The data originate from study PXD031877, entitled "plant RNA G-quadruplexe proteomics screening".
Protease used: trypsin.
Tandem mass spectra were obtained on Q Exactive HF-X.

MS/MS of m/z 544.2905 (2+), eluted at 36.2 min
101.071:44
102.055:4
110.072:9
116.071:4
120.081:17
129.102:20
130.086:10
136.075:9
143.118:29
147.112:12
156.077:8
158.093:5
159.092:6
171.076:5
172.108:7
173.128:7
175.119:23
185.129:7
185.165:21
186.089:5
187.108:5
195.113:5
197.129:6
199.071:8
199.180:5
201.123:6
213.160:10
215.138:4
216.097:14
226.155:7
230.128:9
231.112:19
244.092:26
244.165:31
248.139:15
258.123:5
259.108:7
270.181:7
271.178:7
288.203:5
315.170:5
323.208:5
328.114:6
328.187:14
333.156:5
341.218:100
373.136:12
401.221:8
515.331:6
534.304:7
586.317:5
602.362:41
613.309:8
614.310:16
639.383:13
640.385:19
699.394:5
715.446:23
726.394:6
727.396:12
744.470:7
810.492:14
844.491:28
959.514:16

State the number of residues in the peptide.
Its length is 9 residues.

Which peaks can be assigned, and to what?
internal NII = 341.22, a1 = 101.07, y5 = 602.36, y7 = 844.49, b2 = 244.09, y1 = 175.12, y6 = 715.45, y8 = 959.51, a2 = 216.10, b3 = 373.14, y2-NH3 = 271.18, y4 = 515.33, y1-NH3 = 158.09, y2 = 288.20, imm. E = 102.06

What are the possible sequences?
[Carbamidomethyl]-ADEISNIIR
Confidence: probable, 85%

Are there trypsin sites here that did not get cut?
Zero.

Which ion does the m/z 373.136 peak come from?
Identity of m/z 373.136: b3 - the first 3 residues (ADE), charge 1+.

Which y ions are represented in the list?
y1, y2, y4, y5, y6, y7 and y8.

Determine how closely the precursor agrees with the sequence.
Using the theoretical m/z of 544.2907, one obtains an error of -0.5 ppm.